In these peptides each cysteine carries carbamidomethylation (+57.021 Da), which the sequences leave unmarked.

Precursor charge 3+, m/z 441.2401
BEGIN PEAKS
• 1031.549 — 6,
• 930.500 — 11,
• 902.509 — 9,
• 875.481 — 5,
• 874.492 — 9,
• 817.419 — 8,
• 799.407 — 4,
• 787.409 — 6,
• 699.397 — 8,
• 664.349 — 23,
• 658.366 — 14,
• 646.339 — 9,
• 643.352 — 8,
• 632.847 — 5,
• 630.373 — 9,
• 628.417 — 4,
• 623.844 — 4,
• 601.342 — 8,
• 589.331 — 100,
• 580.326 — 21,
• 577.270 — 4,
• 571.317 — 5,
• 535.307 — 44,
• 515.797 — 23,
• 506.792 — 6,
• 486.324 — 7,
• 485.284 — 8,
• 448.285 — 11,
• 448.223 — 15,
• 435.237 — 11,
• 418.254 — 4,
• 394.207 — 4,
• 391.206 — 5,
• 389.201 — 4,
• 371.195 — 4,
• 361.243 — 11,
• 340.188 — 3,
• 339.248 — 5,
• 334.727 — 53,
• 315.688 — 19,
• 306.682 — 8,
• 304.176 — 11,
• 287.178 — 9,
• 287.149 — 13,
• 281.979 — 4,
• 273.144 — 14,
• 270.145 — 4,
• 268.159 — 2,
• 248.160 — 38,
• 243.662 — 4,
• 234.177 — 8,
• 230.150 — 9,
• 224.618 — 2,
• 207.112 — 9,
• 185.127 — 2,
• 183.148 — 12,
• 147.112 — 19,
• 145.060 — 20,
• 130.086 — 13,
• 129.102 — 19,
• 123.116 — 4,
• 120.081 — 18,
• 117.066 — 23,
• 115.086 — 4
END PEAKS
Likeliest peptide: GSFRPIQ[Deamidated]SSLTK
Posterior probability: 0.99
Modifications: deamidation on Q7
Chemical formula: C58H96N16O19
Calculated monoisotopic mass: 1320.7038 Da
Backbone bonds with an ion: 10 of 11
Protein's organism: Homo sapiens
Precursor neutral mass: 1320.698 Da
Assigned peaks: 147.112 -> y1+, 248.160 -> y2+, 361.243 -> y3+, 535.307 -> y5+, 268.159 -> y5++, 664.349 -> y6+, 874.492 -> y8+, 515.797 -> y9++, 589.331 -> y10++, 632.847 -> y11++, 145.060 -> b2+, 224.618 -> b4++, 273.144 -> b5++, 658.366 -> b6+, 787.409 -> b7+, 394.207 -> b7++, 129.102 -> y1-H2O+, 130.086 -> y1-NH3+, 230.150 -> y2-H2O+, 646.339 -> y6-H2O+, 506.792 -> y9-H2O++, 580.326 -> y10-H2O++, 623.844 -> y11-H2O++, 117.066 -> a2+, 630.373 -> a6+, 435.237 -> parent-H2O+++, 304.176 -> internal FR, 340.188 -> internal PIQ[Deamidated], 389.201 -> internal SSLT, 391.206 -> internal SFR, 120.081 -> imm F

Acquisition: The sample derives from Homo sapiens. The peptides come from proteins digested with trypsin. The peptide ions were fragmented by HCD.